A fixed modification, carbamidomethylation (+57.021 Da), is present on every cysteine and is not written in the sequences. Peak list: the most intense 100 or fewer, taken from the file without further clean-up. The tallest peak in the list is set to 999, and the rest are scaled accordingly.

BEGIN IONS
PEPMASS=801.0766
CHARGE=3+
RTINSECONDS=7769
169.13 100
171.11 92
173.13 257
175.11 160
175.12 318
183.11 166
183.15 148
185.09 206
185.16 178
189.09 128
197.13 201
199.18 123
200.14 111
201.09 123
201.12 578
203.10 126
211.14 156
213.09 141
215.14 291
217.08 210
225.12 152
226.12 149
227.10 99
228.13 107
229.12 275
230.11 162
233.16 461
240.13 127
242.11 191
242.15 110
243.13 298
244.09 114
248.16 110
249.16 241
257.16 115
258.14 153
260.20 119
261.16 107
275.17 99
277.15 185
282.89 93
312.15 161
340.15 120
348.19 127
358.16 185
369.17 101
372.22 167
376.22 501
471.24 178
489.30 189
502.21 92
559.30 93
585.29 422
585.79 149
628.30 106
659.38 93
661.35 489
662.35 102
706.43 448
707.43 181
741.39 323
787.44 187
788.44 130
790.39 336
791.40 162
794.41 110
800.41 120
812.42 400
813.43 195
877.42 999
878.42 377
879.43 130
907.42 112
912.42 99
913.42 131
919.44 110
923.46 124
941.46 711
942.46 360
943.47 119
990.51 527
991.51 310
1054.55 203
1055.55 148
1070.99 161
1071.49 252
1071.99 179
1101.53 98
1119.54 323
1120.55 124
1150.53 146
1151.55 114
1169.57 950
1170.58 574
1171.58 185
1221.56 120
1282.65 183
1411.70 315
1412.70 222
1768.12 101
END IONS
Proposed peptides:
- EVRDQLAELDLELSEGDITQK 0.99
Intensity explained: 65%
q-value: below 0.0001
Residues the ladder does not order: E1-V2, R3-Q5, G16-D17, Q20-K21
Annotation: 877.42 y8+, 1169.57 b10+, 941.46 b8+, 201.12 a2+, 1170.58 b10+ isotope, 990.51 y9+, 376.22 y3+, 661.35 y6+, 585.29 b10++, 812.42 b7+, 878.42 y8+ isotope, 942.46 b8+ isotope, 790.39 y7+, 1119.54 y10+, 741.39 b6+, 1411.70 b12+, 991.51 y9+ isotope, 243.13 int EL, 215.14 int IT, 229.12 b2+, 1412.70 b12+ isotope, 217.08 int SE, 1054.55 b9+, 197.13 int IT-H2O, 813.43 b7+ isotope, 242.11 b4-NH3++, 489.30 y4+, 1171.58 b10+ 2nd isotope, 358.16 int ELD, 1282.65 b11+, 471.24 b8++, 791.40 y7+ isotope, 230.11 int TQ, 258.14 y2-NH3+, 225.12 int EL-H2O, 585.79 b10++ isotope, 1055.55 b9+ isotope, 879.43 y8+ 2nd isotope, 189.09 int SE-CO, 1120.55 y10+ isotope, 923.46 b8-H2O+, 201.09 int AE, 340.15 int ELD-H2O, 943.47 b8+ 2nd isotope, 257.16 y2-H2O+, 244.09 int DQ, 794.41 b7-H2O+, 242.15 int QL, 628.30 b5+, 662.35 y6+ isotope, 275.17 y2+, 1101.53 y10-H2O+

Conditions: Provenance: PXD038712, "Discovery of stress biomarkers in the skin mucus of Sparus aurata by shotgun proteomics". Organism(s): Sparus aurata. Enzymatic digestion was performed using trypsin. Instrument: Q Exactive.